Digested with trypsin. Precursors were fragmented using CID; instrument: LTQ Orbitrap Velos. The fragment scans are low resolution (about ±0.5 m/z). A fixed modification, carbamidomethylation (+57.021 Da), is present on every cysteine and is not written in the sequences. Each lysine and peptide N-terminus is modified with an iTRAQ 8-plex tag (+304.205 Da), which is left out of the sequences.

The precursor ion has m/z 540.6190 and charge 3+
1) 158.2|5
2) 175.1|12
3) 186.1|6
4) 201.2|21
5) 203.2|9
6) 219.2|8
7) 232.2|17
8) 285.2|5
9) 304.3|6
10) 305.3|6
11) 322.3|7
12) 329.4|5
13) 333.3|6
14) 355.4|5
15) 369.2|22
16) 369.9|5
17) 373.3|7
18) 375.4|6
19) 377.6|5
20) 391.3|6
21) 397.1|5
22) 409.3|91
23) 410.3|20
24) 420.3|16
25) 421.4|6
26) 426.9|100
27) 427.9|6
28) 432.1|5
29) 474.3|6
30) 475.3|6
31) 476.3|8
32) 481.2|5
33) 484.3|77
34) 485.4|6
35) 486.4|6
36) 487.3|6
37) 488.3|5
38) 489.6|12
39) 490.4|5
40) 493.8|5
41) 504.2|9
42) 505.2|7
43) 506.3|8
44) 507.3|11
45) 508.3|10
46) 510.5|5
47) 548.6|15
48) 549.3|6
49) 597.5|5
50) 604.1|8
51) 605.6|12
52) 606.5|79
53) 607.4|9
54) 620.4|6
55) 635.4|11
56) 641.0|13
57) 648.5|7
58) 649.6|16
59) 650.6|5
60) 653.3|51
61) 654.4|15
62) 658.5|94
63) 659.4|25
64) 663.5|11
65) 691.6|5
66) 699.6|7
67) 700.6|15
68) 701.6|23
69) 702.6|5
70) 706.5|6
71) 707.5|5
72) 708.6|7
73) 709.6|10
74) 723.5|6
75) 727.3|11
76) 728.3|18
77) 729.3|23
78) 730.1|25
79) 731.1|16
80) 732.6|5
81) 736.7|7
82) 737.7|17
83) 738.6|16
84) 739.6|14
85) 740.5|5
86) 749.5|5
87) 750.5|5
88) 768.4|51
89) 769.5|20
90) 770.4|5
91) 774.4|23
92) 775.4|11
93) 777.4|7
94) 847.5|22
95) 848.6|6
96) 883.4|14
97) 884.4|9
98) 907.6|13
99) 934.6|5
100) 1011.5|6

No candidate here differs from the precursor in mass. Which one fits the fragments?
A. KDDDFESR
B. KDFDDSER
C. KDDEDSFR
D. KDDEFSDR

Selected: C, KDDEDSFR.

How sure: secure
Explained peaks: 175.1 y1, 322.3 y2, 409.3 y3, 653.3 y5, 768.4 y6, 883.4 y7, 737.7 b1, 369.2 b1++, 426.9 b2++, 484.3 b3++, 606.5 b5++, 723.5 b7++, 391.3 y3-H2O, 641.0 b6-H2O++, 709.6 a1, 410.3 y3 M+1, 654.4 y5 M+1, 769.5 y6 M+1, 884.4 y7 M+1